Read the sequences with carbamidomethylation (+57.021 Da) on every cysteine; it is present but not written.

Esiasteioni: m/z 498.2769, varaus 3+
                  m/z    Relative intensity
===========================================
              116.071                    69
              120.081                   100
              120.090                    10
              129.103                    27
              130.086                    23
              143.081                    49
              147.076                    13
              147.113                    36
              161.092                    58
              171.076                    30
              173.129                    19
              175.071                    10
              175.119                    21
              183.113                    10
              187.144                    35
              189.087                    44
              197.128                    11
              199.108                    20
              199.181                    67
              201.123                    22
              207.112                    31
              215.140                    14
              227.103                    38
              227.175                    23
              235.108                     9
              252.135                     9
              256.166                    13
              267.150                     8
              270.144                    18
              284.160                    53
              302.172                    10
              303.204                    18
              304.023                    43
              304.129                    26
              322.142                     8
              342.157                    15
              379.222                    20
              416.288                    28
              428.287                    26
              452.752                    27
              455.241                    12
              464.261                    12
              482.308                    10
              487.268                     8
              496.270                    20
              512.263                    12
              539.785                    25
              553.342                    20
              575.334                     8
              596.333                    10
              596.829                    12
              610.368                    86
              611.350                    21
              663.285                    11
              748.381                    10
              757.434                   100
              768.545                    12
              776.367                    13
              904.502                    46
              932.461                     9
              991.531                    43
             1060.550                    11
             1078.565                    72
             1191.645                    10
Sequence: STILSSFFGHLGVK (prob. 99%)
Chemical formula: C70H109N17O19
Calculated mass: 1491.8086 Da
Explained intensity: 72%
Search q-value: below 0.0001
Protein: ABC transporter, ATP-binding protein (ftsE, A0AAI8MQC3)
Annotation: 757.434 -> y7 | 120.081 -> imm(F) | 610.368 -> y6 | 1078.565 -> y10 | 199.181 -> internal IL-CO | 161.092 -> a2 | 284.160 -> b3-H2O | 904.502 -> y8 | 189.087 -> b2 | 991.531 -> y9 | 147.113 -> y1 | 187.144 -> internal TI-CO | 207.112 -> internal SF-CO | 171.076 -> b2-H2O | 416.288 -> y4 | 452.752 -> y8++ | 129.103 -> y1-H2O | 539.785 -> y10++ | 227.175 -> internal IL | 130.086 -> y1-NH3 | 201.123 -> internal LS | 379.222 -> y7++ | 553.342 -> y5 | 496.270 -> y9++ | 173.129 -> internal LS-CO | 303.204 -> y3 | 342.157 -> internal FGH | 215.140 -> internal TI | 147.076 -> internal SS-CO | 455.241 -> internal FGHL | 596.829 -> y11++ M+1 | 197.128 -> internal TI-H2O | 1060.550 -> y10-H2O | 1191.645 -> y11 | 183.113 -> internal LS-H2O | 302.172 -> b3 | 596.333 -> y11++ | 175.071 -> internal SS | 235.108 -> internal SF | 487.268 -> y9-H2O++

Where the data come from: The sample was taken from Helicobacter cinaedi CCUG 18818 = ATCC BAA-847. Bacterial cells lysed in SDS/urea, reduced with DTT, alkylated with iodoacetamide, trypsin digested, StageTip desalted; nanoLC on 50 cm C18 column, Q Exactive HF-X DDA top-15 HCD; Mascot and X! Tandem search. Sample conditions: strain: ATCC BAA-847. The peptides come from proteins digested with trypsin.